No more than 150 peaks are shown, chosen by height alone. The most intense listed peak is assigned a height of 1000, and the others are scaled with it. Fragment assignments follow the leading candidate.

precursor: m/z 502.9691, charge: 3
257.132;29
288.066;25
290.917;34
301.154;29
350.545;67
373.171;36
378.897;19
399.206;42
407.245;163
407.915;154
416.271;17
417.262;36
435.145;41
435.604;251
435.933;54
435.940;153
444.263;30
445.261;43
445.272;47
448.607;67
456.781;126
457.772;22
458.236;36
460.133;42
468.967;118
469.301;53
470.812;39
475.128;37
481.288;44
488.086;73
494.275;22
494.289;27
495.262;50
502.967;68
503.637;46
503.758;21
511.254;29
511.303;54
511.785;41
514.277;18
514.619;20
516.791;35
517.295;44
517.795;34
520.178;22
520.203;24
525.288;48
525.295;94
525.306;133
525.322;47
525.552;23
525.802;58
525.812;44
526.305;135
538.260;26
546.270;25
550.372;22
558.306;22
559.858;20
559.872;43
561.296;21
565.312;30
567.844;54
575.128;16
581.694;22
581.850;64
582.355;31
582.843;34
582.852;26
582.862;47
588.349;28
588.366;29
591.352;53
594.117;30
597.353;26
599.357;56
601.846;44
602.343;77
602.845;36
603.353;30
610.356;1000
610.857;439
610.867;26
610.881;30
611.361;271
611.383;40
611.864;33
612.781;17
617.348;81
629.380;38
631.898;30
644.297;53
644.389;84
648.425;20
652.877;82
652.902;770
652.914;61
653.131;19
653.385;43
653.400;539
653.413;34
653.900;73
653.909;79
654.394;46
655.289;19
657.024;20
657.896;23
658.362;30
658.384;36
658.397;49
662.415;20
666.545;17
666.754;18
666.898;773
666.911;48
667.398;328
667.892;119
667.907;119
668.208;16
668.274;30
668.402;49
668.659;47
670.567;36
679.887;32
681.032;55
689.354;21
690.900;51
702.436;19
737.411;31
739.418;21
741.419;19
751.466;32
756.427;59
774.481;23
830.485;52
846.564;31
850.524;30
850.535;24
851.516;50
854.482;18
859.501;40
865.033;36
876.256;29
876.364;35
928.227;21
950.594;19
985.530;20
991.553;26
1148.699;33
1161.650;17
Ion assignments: {"751.466": "y7", "850.524": "y8", "444.263": "b4", "558.306": "b5", "756.427": "b7", "456.781": "b8++", "525.306": "b9++", "581.850": "b10++", "610.356": "b11++", "666.898": "b12++", "417.262": "y8-NH3++", "739.418": "b7-NH3", "516.791": "b9-NH3++", "601.846": "b11-NH3++", "657.896": "b12-H2O++", "658.384": "b12-NH3++", "301.154": "SVN internal", "517.295": "b9-NH3++ iso1", "517.795": "b9-NH3++ iso2", "582.355": "b10++ iso1", "582.852": "b10++ iso2", "610.857": "b11++ iso1", "611.361": "b11++ iso2", "611.864": "b11++ iso3", "667.398": "b12++ iso1"}
Best match: RTSVNVVRHLGIVG [high, 99%]
Calculated monoisotopic mass: 1505.8790 Da; Error: +4.3 ppm; Share of listed intensity explained: 35%; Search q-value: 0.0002; From protein: Carbamoyl-phosphate synthase [ammonia], mitochondrial (Cps1, Q8C196); Position in protein: 682-695; Neutral mass: 1505.885 Da; Residues whose order the peaks leave open: R1-V4, V13-G14

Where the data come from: The sample originates from Mus musculus. The sample: material: liver; extract: endogenous peptide extract. Enzyme field: none; sample not digested. The experiment used timsTOF HT as its mass spectrometer.